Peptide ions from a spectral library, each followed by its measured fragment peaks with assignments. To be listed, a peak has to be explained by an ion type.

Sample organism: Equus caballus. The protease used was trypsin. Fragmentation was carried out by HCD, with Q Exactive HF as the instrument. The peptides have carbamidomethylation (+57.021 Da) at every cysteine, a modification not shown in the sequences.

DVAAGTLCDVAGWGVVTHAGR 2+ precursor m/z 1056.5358
	175.121:310 y1
	187.108:239 a2
	215.104:285 b2
	232.141:175 y2
	286.141:424 b3
	303.179:195 y3
	357.178:175 b4
	414.198:123 b5
	440.239:214 y4
	497.238:210 b6-H2O
	515.250:119 b6
	541.288:378 y5
	610.325:217 b7-H2O
	640.356:334 y6
	796.448:610 y8
	878.435:193 y17++
	913.954:160 y18++
	949.473:256 y19++
	982.530:263 y9
	1039.547:999 y10
	1047.511:221 precursor-H2O++
	1110.584:1000 y11
	1209.658:370 y12
	1324.684:534 y13
	1484.716:906 y14
	1597.804:437 y15
	1698.847:170 y16
	1755.872:362 y17
Estimated probability: 90%